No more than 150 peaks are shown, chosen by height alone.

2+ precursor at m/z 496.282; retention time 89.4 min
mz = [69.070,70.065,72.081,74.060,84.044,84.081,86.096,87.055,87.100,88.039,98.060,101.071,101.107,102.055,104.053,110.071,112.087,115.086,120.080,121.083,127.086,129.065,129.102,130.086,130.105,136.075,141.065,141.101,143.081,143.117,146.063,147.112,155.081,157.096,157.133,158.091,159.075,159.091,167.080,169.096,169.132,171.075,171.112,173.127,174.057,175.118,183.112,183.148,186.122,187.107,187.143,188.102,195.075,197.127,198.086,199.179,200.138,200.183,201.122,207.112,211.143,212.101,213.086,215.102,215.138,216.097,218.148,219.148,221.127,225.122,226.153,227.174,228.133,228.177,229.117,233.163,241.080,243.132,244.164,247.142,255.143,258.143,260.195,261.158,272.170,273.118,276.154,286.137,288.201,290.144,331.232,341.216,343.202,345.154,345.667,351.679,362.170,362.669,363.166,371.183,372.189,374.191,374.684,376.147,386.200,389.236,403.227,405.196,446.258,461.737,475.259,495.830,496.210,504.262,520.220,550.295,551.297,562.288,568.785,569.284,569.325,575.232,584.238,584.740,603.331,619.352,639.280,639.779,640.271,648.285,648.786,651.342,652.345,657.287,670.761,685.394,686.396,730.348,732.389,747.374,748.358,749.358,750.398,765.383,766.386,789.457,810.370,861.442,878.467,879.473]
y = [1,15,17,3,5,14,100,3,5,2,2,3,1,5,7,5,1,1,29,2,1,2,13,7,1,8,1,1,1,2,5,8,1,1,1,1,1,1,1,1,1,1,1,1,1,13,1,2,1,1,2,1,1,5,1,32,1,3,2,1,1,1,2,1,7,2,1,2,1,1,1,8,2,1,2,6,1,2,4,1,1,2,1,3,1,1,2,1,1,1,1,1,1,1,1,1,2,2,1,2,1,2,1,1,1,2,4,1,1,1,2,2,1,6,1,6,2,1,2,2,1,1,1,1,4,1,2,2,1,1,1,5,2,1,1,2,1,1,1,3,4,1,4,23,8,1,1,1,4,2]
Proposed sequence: LLNTFLDR (prob. 0.99)
Elemental formula: C45H74N12O13 | Calculated monoisotopic mass: 990.5498 Da | Share of listed intensity explained: 55% | Cleavages seen: 7 of 7 | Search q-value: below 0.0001 | Protein match: Cytoplasmic dynein 1 heavy chain 1 (DYNC1H1, A0A671V6I0) | Location: 4260-4267 | Observed mass: 990.549 Da | Stretches of unproven order: none
Assigned peaks: [(74.060, "immonium T"), (86.096, "immonium L/I"), (87.055, "immonium N"), (87.100, "immonium L/I iso1"), (88.039, "immonium D"), (112.087, "immonium R-NH3"), (120.080, "immonium F"), (121.083, "immonium F iso1"), (158.091, "y1-NH3"), (175.118, "y1"), (188.102, "int. NT-CO"), (198.086, "int. NT-H2O"), (199.179, "a2"), (200.138, "int. LN-CO"), (200.183, "a2 iso1"), (201.122, "int. LD-CO"), (216.097, "int. NT"), (227.174, "b2"), (228.133, "int. LN"), (228.177, "b2 iso1"), (229.117, "int. LD"), (233.163, "int. FL-CO"), (261.158, "int. FL"), (273.118, "y2-NH3"), (290.144, "y2"), (341.216, "b3"), (345.154, "int. NTF-H2O"), (363.166, "int. NTF"), (374.191, "y6-H2O 2+"), (374.684, "y6-NH3 2+"), (386.200, "y3-NH3"), (403.227, "y3"), (550.295, "y4"), (551.297, "y4 iso1"), (651.342, "y5"), (652.345, "y5 iso1"), (685.394, "b6-NH3"), (686.396, "b6-NH3 iso1"), (747.374, "y6-H2O"), (748.358, "y6-NH3"), (749.358, "y6-NH3 iso1"), (765.383, "y6"), (766.386, "y6 iso1"), (861.442, "y7-NH3"), (878.467, "y7"), (879.473, "y7 iso1")]

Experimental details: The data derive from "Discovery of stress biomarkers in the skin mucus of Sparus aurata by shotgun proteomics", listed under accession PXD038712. The analysed material came from Sparus aurata. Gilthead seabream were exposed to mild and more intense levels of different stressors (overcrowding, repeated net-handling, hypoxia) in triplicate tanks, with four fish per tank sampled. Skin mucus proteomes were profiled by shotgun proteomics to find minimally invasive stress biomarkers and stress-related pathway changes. Sample details: material: skin mucus; treatment: repeated net-handling. Protein cleavage by trypsin. Spectra were acquired on Q Exactive.